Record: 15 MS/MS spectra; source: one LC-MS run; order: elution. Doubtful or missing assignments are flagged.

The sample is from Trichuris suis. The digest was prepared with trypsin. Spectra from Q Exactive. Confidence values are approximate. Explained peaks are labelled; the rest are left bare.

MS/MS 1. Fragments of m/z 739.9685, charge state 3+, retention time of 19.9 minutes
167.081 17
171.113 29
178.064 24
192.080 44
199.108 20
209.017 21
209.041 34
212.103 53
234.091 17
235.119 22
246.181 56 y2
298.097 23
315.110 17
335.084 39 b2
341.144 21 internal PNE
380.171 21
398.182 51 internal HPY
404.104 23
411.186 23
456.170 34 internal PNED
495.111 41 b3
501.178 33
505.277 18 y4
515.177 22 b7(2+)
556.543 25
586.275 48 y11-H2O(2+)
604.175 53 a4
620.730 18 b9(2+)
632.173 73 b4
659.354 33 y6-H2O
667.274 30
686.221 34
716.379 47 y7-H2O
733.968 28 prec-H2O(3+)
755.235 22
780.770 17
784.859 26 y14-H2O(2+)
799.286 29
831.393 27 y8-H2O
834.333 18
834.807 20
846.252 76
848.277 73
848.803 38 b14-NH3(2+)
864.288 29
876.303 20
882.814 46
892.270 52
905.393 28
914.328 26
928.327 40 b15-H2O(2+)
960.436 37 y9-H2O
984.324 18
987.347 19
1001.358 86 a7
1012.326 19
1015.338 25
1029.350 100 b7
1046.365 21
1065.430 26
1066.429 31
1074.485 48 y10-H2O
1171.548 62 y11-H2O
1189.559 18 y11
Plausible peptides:
1) C[+71.0371]C[+57.0215]C[+57.0215]HPYHPNEDGTAC[+57.0215]VVK (confidence 40%)
2) none of these (confidence 60%)

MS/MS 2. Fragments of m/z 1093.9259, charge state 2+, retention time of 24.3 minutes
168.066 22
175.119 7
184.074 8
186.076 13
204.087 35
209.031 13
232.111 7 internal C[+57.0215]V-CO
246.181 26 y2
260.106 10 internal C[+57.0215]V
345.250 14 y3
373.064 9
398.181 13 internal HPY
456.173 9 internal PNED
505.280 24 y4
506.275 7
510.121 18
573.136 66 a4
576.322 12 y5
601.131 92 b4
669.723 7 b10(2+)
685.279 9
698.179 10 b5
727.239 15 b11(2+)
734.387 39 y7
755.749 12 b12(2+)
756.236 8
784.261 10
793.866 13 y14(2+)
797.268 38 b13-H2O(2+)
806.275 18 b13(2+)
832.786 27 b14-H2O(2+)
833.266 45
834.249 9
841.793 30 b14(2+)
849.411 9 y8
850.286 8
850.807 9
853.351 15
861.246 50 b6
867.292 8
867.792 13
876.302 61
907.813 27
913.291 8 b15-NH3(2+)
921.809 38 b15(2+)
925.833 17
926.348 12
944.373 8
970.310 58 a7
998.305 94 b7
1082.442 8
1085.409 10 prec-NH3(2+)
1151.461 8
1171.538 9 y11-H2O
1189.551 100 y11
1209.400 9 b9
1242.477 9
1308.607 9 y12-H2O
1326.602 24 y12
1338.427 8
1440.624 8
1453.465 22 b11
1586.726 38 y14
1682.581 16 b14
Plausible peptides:
1) C[+39.9949]C[+57.0215]C[+57.0215]HPYHPNEDGTAC[+57.0215]VVK (confidence 75%)
2) none of these (confidence 25%)

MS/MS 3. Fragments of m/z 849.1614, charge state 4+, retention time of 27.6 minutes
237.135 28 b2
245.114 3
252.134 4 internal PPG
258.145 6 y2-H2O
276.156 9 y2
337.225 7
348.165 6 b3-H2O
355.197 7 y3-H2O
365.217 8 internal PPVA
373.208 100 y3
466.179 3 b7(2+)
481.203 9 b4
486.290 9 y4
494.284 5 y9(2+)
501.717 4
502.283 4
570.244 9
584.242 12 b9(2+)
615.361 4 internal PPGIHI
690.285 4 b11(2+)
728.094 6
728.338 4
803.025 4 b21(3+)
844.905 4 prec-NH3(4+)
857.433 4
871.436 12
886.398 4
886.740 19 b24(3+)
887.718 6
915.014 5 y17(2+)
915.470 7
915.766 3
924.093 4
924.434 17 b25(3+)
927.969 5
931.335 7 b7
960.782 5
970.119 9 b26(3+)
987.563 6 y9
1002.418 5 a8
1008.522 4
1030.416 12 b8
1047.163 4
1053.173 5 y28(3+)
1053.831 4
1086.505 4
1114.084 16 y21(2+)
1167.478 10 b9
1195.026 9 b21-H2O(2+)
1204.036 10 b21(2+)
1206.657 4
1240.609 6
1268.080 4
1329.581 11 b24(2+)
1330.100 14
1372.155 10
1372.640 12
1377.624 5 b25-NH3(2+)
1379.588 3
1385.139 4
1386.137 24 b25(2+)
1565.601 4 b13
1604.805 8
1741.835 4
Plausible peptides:
1) HVEDHC[+57.0215]H[+15.9949]VHPDADGYRPPVATPPGIHIPEK (confidence 20%)
2) HVEDH[+15.9949]C[+57.0215]HVHPDADGYRPPVATPPGIHIPEK (confidence 20%)
3) none of these (confidence 60%)
These differ only in where the modification sits.

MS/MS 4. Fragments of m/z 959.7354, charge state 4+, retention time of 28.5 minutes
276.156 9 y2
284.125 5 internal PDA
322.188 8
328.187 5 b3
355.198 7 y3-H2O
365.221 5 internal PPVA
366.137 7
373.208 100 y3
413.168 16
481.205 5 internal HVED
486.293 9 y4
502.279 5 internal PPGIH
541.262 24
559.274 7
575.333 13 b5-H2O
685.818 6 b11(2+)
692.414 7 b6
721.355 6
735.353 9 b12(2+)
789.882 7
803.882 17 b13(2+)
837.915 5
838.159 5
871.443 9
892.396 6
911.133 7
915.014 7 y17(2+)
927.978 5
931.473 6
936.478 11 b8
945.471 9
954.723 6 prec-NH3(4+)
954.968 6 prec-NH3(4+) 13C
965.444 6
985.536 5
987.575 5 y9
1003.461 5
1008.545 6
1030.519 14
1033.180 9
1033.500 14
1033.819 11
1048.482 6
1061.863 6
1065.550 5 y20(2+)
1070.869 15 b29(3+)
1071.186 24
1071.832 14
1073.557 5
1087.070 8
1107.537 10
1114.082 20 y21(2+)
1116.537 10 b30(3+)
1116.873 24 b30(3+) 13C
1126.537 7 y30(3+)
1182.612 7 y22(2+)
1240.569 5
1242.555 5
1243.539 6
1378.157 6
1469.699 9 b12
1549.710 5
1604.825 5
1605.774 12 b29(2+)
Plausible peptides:
1) DLVKHVEDHC[+57.0215]HVHPDADGYRPPVATPPGIHIPEK via the M+3 peak (confidence 90%)

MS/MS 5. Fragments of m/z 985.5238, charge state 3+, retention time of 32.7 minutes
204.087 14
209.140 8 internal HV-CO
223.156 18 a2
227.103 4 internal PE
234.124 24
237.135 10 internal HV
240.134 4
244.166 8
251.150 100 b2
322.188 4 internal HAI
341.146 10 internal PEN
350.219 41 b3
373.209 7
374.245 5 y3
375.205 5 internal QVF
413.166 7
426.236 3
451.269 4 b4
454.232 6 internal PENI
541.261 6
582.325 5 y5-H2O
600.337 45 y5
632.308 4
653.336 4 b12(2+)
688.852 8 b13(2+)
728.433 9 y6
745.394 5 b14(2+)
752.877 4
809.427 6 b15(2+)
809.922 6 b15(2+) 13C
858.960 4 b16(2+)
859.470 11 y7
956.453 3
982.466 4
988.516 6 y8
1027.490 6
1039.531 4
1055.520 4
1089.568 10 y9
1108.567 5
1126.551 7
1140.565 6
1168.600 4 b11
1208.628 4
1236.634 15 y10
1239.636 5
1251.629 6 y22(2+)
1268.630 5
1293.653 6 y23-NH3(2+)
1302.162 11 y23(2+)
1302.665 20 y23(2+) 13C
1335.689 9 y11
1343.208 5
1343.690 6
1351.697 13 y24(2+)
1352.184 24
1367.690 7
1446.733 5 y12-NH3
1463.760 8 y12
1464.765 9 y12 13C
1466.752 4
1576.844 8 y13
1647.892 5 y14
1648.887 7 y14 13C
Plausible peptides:
1) LHVTSSLNNTTHAIQVFTEMKPENIK via the M+2 peak (confidence 99%)

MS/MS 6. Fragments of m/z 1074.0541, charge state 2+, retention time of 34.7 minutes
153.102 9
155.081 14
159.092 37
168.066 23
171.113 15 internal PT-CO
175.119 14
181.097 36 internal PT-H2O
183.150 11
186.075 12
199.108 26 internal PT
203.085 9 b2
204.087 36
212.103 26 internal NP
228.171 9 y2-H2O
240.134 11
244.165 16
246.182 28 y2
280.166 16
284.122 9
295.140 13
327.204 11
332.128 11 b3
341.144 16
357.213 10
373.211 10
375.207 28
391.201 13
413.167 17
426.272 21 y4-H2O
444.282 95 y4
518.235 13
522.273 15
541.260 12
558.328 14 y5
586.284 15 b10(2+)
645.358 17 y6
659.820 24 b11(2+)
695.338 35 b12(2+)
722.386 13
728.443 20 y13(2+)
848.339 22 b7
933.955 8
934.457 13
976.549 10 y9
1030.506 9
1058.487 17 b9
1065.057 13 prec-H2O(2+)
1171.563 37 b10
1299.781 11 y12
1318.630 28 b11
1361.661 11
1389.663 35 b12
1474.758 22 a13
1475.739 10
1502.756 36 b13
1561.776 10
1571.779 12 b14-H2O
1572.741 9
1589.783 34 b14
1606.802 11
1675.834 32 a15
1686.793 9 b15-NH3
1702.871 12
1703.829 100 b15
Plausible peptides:
1) MAQ[+0.9840]MNDRPIIFALSNPTVK (confidence 98%)

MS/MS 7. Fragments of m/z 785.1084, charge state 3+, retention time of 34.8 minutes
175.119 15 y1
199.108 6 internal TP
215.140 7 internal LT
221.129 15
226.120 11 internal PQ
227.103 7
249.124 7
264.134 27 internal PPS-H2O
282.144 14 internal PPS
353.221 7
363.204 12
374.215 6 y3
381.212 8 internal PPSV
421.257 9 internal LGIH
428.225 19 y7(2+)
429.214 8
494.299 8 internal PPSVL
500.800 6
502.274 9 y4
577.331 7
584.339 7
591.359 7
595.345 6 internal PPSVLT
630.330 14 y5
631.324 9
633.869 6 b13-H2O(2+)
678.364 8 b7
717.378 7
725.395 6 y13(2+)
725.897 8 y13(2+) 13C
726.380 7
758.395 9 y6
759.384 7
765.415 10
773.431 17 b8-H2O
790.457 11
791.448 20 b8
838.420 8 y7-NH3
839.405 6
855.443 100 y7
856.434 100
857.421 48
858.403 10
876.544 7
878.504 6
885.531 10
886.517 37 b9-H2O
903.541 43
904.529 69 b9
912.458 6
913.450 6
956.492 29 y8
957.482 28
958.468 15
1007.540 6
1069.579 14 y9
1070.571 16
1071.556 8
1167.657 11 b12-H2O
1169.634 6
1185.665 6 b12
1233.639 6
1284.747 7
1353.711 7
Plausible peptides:
1) Q[+0.9840]ALGIHGLLPPSVLTPQQQAQR (confidence 65%)
2) QALGIHGLLPPSVLTPQQQAQR via the M+1 peak (confidence 25%)
The extra dalton could be deamidation or an isotope peak.

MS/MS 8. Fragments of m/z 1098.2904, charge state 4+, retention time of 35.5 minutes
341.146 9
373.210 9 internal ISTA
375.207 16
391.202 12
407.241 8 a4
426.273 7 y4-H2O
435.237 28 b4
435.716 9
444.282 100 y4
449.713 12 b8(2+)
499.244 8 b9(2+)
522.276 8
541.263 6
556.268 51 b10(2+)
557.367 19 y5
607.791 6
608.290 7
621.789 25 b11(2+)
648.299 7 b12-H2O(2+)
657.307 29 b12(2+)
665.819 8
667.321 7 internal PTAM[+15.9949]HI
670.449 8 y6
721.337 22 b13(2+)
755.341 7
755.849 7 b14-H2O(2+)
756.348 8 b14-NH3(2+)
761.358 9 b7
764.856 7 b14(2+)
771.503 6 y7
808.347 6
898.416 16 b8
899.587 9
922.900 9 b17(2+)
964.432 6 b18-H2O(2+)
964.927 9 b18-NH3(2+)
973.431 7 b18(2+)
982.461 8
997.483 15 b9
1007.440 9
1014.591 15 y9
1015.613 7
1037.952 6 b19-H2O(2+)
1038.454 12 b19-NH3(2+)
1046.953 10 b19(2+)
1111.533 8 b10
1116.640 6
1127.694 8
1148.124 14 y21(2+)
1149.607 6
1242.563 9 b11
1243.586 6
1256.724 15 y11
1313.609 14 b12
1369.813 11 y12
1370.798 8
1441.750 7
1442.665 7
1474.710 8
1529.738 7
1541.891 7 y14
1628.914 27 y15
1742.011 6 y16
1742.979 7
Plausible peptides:
1) TPVHPNDHVNMAQSSNDTFPTAM[+15.9949]HISTAIEIDQTLLPSLK via the M+3 peak (confidence 90%)
2) TPVHPNDHVNMAQSSNDTFP[+15.9949]TAMHISTAIEIDQTLLPSLK via the M+3 peak (confidence 5%)
These differ only in where the modification sits.

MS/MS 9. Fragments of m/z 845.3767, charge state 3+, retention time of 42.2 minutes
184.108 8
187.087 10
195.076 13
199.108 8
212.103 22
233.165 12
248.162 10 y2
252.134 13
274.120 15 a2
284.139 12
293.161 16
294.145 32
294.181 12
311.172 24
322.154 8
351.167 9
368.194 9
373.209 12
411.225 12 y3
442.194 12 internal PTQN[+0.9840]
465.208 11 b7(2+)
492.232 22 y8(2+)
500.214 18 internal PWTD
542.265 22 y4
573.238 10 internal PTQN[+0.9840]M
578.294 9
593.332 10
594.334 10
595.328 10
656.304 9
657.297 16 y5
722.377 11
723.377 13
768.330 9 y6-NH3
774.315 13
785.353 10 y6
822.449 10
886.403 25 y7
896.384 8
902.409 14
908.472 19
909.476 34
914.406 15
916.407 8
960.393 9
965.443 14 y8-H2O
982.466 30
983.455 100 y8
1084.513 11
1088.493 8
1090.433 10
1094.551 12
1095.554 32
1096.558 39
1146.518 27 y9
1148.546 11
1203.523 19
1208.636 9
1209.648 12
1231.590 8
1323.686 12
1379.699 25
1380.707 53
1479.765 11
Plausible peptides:
1) DWKPWTDC[+57.0215]LWYPTQN[+0.9840]MYTK (confidence 75%)
2) DWKPWTDC[+57.0215]LWYPTQ[+0.9840]NMYTK (confidence 20%)
These differ only in where the modification sits.

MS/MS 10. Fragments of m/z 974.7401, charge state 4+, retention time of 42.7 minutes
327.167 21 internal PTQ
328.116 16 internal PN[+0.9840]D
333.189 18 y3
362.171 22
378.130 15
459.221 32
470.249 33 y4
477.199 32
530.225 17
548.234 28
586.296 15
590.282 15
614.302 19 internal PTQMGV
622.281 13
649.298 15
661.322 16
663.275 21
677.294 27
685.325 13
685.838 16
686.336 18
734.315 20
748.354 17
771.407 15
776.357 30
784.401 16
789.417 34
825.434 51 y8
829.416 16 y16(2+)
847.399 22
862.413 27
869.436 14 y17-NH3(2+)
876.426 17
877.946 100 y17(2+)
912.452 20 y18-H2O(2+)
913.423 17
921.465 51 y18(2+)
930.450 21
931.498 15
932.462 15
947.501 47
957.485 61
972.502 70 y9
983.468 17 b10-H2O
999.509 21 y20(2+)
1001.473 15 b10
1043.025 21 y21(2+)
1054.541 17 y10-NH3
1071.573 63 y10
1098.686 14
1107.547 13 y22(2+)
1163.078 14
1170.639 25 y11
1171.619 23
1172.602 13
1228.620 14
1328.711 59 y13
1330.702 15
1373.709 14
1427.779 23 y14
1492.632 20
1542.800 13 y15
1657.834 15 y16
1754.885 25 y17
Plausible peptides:
1) NTTPTQMGVAVAQAALQESGVSPN[+0.9840]DVGTVVFGNAIHSAR (confidence 90%)

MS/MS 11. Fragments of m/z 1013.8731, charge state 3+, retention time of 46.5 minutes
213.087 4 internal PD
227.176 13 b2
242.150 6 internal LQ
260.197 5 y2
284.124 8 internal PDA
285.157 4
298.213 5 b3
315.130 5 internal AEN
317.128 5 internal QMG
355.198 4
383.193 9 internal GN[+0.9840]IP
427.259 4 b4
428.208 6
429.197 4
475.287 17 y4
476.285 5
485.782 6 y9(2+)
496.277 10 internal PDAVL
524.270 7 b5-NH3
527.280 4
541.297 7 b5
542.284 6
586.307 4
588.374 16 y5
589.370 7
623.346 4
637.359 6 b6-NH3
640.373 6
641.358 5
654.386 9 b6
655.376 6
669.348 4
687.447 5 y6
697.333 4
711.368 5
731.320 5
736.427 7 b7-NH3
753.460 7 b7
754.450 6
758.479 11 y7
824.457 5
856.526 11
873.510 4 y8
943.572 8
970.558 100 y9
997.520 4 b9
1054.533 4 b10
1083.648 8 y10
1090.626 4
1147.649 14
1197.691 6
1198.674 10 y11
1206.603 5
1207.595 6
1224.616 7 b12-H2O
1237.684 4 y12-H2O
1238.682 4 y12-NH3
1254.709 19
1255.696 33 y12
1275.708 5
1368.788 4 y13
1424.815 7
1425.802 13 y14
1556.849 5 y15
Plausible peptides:
1) LIAENLVEDGSTLQMGIGN[+0.9840]IPDAVLSQLK (confidence 95%)

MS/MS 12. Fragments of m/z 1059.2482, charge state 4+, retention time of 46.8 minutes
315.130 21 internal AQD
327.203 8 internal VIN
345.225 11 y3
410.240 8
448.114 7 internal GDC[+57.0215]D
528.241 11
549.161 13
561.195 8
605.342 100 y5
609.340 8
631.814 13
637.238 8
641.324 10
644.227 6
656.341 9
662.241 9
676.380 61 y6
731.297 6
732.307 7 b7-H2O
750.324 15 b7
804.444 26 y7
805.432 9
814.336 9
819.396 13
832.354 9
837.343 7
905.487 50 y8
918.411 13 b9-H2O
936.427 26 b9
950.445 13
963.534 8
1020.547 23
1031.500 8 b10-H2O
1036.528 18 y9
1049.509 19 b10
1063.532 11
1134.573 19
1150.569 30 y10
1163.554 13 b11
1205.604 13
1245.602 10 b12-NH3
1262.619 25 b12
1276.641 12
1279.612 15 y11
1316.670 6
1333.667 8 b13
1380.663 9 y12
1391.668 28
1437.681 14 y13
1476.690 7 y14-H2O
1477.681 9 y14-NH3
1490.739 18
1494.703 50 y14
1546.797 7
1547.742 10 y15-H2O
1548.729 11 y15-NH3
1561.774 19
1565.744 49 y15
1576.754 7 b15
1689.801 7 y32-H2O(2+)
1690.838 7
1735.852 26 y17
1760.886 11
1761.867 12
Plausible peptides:
1) LC[+57.0215]GSGFQSVINVAQDFLTGDC[+57.0215]DIGIAGGTENMTQAPYAVR via the M+1 peak (confidence 95%)

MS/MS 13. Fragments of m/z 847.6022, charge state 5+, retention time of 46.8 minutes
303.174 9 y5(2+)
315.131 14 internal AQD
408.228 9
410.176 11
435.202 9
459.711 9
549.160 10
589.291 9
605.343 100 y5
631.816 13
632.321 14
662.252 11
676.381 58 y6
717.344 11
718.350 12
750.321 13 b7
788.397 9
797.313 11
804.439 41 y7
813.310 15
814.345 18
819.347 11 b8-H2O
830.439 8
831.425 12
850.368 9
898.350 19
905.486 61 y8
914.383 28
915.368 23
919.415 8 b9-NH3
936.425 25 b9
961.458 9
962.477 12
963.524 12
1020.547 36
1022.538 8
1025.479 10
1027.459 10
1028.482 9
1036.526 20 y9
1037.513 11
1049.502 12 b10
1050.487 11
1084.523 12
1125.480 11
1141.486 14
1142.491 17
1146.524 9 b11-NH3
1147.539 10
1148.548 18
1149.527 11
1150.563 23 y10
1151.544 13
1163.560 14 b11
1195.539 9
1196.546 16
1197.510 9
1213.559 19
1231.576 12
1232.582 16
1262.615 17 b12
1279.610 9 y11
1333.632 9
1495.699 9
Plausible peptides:
1) LC[+57.0215]GSGFQSVINVAQDFLTGDC[+57.0215]DIGIAGGTENMTQAPYAVR via the M+1 peak (confidence 85%)
2) none of these (confidence 15%)

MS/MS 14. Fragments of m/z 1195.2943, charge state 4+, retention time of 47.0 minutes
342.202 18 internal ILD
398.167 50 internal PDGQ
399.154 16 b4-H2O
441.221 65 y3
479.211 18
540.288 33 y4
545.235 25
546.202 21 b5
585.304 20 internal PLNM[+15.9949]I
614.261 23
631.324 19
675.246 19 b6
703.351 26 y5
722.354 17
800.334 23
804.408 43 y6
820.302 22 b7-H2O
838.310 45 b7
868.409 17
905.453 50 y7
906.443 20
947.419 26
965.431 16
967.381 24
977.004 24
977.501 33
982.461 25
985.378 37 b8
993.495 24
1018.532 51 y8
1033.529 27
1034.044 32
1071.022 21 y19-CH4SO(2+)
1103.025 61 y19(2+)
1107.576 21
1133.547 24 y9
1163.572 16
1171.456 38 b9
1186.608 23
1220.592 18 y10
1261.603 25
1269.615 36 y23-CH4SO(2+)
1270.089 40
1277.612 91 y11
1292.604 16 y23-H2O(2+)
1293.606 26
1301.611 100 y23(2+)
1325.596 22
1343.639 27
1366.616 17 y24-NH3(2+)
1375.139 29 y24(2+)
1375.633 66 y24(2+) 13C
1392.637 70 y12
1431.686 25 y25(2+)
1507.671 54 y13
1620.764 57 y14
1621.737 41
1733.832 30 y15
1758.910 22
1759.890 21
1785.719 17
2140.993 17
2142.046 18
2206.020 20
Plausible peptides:
1) GETEEEYFWC[+57.0215]IEQTIIFPDGQPLNM[+15.9949]ILDDGSDLTTYVHER via the M+1 peak (confidence 85%)
2) GETEEEYFWC[+57.0215]IEQ[+0.9840]TIIFPDGQPLNM[+15.9949]ILDDGSDLTTYVHER (confidence 10%)
The extra dalton could be deamidation or an isotope peak.

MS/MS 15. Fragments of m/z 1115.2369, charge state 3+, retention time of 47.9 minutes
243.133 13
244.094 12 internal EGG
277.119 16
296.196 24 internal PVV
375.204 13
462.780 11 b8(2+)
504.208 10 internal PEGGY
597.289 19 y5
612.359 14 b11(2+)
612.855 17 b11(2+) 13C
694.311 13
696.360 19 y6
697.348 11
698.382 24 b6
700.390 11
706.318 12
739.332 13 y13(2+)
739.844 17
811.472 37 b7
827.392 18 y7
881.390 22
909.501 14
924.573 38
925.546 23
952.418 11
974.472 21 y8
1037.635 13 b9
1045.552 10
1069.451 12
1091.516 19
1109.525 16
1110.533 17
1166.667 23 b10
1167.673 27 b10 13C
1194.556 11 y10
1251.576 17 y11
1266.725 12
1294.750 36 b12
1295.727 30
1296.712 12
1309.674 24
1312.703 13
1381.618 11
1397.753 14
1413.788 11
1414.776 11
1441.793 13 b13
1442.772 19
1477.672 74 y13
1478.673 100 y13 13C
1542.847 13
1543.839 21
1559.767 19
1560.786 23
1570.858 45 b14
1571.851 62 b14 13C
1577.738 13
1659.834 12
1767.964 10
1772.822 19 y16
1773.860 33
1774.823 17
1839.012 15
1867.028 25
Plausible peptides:
1) RDLLAEILLEGAFEPVVPEGGYFMVADYTK via the M+1 peak (confidence 99%)